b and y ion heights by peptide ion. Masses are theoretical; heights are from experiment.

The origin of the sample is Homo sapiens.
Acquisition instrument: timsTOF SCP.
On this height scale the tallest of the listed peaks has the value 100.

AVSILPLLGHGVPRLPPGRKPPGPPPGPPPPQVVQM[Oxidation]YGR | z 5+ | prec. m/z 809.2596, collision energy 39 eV
258.145; 57 = b_3
371.229; 90 = b_4
484.313; 51 = b_5
542.239; 85 = y_4
581.366; 45 = b_6
595.803; 39 = y_10^2
644.329; 100 = y_11^2
670.298; 63 = y_5
692.856; 78 = y_12^2
694.450; 70 = b_7
769.366; 31 = y_6
868.435; 97 = y_7
1093.546; 51 = y_9

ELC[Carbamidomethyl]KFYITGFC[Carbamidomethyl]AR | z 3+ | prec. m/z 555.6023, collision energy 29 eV
243.134; 22 = b_2
246.156; 26 = y_2
356.166; 43 = y_6^2
403.165; 36 = b_3
406.187; 17 = y_3
531.260; 29 = b_4
553.255; 28 = y_4
556.776; 25 = b_9^2
610.277; 24 = y_5
630.310; 19 = b_10^2
678.328; 30 = b_5
711.324; 100 = y_6
824.408; 11 = y_7
841.391; 20 = b_6
987.472; 17 = y_8
1134.540; 28 = y_9

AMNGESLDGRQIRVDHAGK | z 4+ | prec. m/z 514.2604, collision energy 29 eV
204.134; 100 = y_2
275.171; 62 = y_3
412.230; 18 = y_4
618.850; 85 = y_11^2
626.326; 70 = y_6
676.363; 50 = y_12^2
732.905; 46 = y_13^2
776.421; 51 = y_14^2
782.427; 19 = y_7
840.942; 91 = y_15^2
869.453; 23 = y_16^2
925.950; 64 = b_17^2
954.461; 45 = b_18^2

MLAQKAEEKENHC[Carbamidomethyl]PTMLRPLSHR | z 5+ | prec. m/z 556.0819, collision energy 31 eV
312.178; 82 = y_2
322.183; 46 = b_6^2
439.770; 79 = y_7^2
451.226; 50 = b_8^2
505.290; 89 = y_8^2
512.294; 60 = y_4
515.273; 79 = b_9^2
572.323; 78 = b_5
604.340; 100 = y_10^2
609.347; 36 = y_5
636.816; 66 = b_11^2
684.355; 61 = y_11^2
752.885; 68 = y_12^2
765.448; 42 = y_6
772.402; 54 = b_7
809.906; 8 = y_13^2
874.428; 23 = y_14^2

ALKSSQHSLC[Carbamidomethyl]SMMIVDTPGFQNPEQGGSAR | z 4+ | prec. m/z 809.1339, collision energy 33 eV
333.188; 29 = y_3
390.210; 33 = y_4
400.255; 47 = b_4
401.196; 100 = y_8^2
447.231; 31 = y_5
458.218; 45 = y_9^2
487.287; 30 = b_5
522.247; 38 = y_10^2
575.290; 46 = y_6
600.296; 45 = b_11^2
615.346; 19 = b_6
665.816; 30 = b_12^2
672.818; 35 = y_13^2
704.332; 22 = y_7
723.342; 51 = y_14^2
731.336; 36 = b_13^2
752.405; 27 = b_7
787.878; 41 = b_14^2
801.385; 45 = y_8
837.412; 42 = b_15^2
839.437; 23 = b_8
894.926; 24 = b_16^2
915.428; 6 = y_9
945.450; 32 = b_17^2
1043.486; 12 = y_10
1096.021; 28 = b_20^2
1112.552; 24 = b_10

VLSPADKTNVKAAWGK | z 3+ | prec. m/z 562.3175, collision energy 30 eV
390.214; 100 = y_3
397.245; 28 = b_4
461.251; 8 = y_4
468.282; 94 = b_5
532.288; 48 = y_5
551.822; 81 = y_10^2
583.309; 28 = b_6
660.383; 42 = y_6
693.380; 95 = y_13^2
736.896; 75 = y_14^2
793.438; 38 = y_15^2
873.494; 45 = y_8
974.542; 20 = y_9
1025.563; 29 = b_10

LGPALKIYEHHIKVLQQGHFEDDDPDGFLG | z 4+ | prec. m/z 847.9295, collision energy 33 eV
336.192; 47 = y_3
452.287; 61 = b_5
605.293; 98 = y_6
630.348; 100 = b_11^2
686.890; 75 = b_12^2
693.466; 39 = b_7
750.938; 95 = b_13^2
985.572; 64 = b_9
1122.631; 83 = b_10

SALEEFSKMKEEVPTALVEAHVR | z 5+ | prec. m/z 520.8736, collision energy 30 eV
272.160; 44 = b_3
274.187; 36 = y_2
306.167; 41 = y_5^2
355.701; 59 = y_6^2
401.203; 6 = b_4
411.246; 15 = y_3
412.243; 36 = y_7^2
482.283; 43 = y_4
498.285; 39 = y_9^2
512.244; 29 = b_9^2
611.326; 100 = y_5
710.394; 27 = y_6
789.436; 31 = y_14^2
823.478; 19 = y_7
894.516; 42 = y_8
995.563; 24 = y_9

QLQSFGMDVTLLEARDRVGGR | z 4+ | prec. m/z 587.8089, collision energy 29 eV
272.669; 100 = y_5^2
330.183; 100 = y_6^2
370.208; 43 = b_3
457.241; 19 = b_4
544.331; 62 = y_5
621.357; 79 = y_11^2
659.358; 55 = y_6
661.330; 46 = b_6
671.881; 61 = y_12^2
721.415; 60 = y_13^2
778.929; 57 = y_14^2
815.459; 25 = y_7
872.960; 27 = y_16^2

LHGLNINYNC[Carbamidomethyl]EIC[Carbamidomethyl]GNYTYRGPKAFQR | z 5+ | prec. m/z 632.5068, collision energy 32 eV
251.150; 68 = b_2
308.172; 34 = b_3
373.719; 8 = y_6^2
421.256; 57 = b_4
450.246; 45 = y_3
480.280; 44 = y_8^2
521.283; 37 = y_4
535.299; 52 = b_5
600.285; 100 = b_10^2
612.336; 52 = y_10^2
648.383; 42 = b_6
649.378; 39 = y_5
693.867; 60 = y_11^2
762.426; 62 = b_7
779.400; 17 = y_13^2
859.415; 81 = y_14^2
915.957; 9 = y_15^2
925.489; 30 = b_8
980.478; 53 = y_16^2
1100.483; 19 = b_18^2

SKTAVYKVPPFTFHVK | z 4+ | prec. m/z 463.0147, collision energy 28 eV
317.182; 56 = b_3
383.240; 79 = y_3
388.219; 72 = b_4
439.261; 87 = b_8^2
487.287; 50 = b_5
487.787; 80 = b_9^2
530.309; 55 = y_4
631.356; 76 = y_5
660.372; 55 = b_12^2
778.425; 13 = y_6
778.446; 43 = b_7
875.477; 100 = y_7
972.530; 40 = y_8
1071.599; 30 = y_9
1199.693; 12 = y_10